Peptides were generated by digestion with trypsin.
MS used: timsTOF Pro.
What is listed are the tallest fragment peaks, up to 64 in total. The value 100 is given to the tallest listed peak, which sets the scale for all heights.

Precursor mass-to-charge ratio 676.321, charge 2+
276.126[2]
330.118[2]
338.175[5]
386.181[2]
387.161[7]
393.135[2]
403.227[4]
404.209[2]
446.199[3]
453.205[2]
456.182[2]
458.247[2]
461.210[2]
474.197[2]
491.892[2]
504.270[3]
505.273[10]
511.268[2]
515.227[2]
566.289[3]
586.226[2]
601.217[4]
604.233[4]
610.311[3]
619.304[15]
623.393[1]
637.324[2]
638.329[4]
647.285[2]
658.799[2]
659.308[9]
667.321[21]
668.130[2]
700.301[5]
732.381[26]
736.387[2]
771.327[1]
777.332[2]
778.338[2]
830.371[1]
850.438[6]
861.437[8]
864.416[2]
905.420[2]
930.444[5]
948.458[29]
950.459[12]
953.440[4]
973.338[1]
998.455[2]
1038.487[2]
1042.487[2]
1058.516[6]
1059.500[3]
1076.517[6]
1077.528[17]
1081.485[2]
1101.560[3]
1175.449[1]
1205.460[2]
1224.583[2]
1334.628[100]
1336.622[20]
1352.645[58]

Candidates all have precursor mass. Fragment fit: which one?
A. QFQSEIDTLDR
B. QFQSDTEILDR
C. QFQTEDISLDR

QFQSEIDTLDR, candidate A. Totals of matched b and y ions: 7 for A, 4 for B and 3 for C.

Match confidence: 0.99
Peak identities: 386.181 -> b3-H2O+; 387.161 -> b3-NH3+; 403.227 -> y3+; 474.197 -> b4-NH3+; 504.270 -> y4+; 619.304 -> y5+; 667.321 -> precursor-H2O++; 732.381 -> y6+; 830.371 -> b7-H2O+; 861.437 -> y7+; 930.444 -> y8-H2O+; 948.458 -> y8+; 1058.516 -> y9-H2O+; 1059.500 -> y9-NH3+; 1076.517 -> y9+